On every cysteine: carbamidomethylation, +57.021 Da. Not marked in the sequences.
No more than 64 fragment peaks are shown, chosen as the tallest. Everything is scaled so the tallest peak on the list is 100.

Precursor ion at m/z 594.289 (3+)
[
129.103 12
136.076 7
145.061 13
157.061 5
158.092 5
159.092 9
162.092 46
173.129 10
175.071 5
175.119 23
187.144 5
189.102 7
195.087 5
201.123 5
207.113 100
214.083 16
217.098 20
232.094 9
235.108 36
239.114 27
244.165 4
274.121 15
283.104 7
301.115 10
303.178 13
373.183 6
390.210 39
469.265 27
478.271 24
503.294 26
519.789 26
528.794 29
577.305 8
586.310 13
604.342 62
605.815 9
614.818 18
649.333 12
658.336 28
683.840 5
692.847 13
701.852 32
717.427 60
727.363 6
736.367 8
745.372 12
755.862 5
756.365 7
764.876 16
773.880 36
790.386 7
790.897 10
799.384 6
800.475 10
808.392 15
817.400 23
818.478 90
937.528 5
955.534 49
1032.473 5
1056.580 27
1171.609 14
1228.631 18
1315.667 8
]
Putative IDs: {"FSGSSSGN(deam)THTLTISGAR": "very high"}
Molecular formula: C73H117N23O29
Monoisotopic mass: 1779.8388 Da
Matched intensity: 86%
Backbone bonds with an ion: 16 of 17
Neutral mass: 1779.845 Da
Peak labels: 207.113 is a2; 818.478 is y8; 604.342 is y6; 717.427 is y7; 955.534 is y9; 390.210 is y4; 235.108 is b2; 773.880 is y16²⁺; 701.852 is y14²⁺; 528.794 is y10²⁺; 658.336 is y13²⁺; 1056.580 is y10; 469.265 is y9-H2O²⁺; 239.114 is int TH; 503.294 is y5; 519.789 is y10-H2O²⁺; 478.271 is y9²⁺; 175.119 is y1; 817.400 is y17²⁺; 217.098 is b2-H2O; 614.818 is y12²⁺; 1228.631 is y12; 764.876 is y16-H2O²⁺; 214.083 is int SGS-H2O; 808.392 is y17-H2O²⁺; 274.121 is b3-H2O; 1171.609 is y11; 692.847 is y14-H2O²⁺; 586.310 is y11²⁺; 145.061 is int SG; 303.178 is y3; 745.372 is y15²⁺; 649.333 is y13-H2O²⁺; 173.129 is int IS-CO; 232.094 is int SGS; 605.815 is y12-H2O²⁺; 1315.667 is y13; 736.367 is y15-H2O²⁺; 577.305 is y11-H2O²⁺; 373.183 is y4-NH3; 175.071 is int SS; 201.123 is int IS; 157.061 is int SS-H2O; 937.528 is y9-H2O; 158.092 is y1-NH3

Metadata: The sample under study is from Ursus arctos arctos. Plasma proteomics of wild subadult Scandinavian brown bears sampled during hibernation (winter) and in the active state (summer). Paired winter and summer samples from the same bears allow identification of proteins linked to hibernation physiology. Sample details: material: blood plasma (EDTA); extract: 50K MWCO filter permeate. Protein digestion was performed with trypsin. Instrument used: Q Exactive HF. Fragmentation used: HCD.